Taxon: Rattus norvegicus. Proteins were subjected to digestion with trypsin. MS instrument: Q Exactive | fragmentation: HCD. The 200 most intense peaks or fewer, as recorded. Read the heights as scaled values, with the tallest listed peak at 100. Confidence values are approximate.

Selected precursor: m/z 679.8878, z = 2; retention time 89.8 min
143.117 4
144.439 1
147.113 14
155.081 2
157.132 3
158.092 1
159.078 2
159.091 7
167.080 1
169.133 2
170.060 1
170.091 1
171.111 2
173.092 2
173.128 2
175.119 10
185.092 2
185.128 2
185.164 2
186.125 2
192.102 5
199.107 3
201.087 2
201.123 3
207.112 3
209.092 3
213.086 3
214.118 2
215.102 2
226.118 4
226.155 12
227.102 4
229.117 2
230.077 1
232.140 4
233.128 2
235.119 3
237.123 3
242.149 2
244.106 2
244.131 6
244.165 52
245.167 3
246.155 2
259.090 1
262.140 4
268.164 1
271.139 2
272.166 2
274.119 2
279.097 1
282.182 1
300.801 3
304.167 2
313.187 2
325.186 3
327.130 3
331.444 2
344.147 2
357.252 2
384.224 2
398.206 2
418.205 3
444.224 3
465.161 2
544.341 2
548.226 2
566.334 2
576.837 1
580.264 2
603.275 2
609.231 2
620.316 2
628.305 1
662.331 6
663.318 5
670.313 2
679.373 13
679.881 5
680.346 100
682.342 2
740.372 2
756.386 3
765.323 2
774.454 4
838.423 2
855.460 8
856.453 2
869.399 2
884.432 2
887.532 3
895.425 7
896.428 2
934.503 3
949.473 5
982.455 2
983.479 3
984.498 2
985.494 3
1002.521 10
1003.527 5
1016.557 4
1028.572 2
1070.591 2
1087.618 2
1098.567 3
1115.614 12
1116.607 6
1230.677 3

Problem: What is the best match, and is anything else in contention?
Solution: {"KDVEINGVFIPK": "very high, 99%"}

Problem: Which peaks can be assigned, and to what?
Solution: y(1) 147.113 | internal VE-CO 201.123 | internal DV 215.102 | b(2)-H2O 226.118 | y(2)-H2O 226.155 | b(2)-NH3 227.102 | internal VE 229.117 | b(2) 244.131 | y(2) 244.165 | y(2) iso1 245.167 | internal NGV 271.139 | internal GVF 304.167 | b(3)-H2O 325.186 | internal DVE 344.147 | y(3) 357.252 | internal INGV 384.224 | b(6)-NH3 682.342 | b(7) 756.386 | y(7) 774.454 | b(8)-NH3 838.423 | b(8) 855.460 | y(8) 887.532 | b(9)-H2O 984.498 | b(9)-NH3 985.494 | b(9) 1002.521 | b(9) iso1 1003.527 | y(9) 1016.557 | a(10) 1087.618 | b(10)-NH3 1098.567 | b(10) 1115.614 | y(11) 1230.677

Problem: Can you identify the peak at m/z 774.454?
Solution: At m/z 774.454: y(7), corresponding to the last 7 residues (NGVFIPK), charge 1+.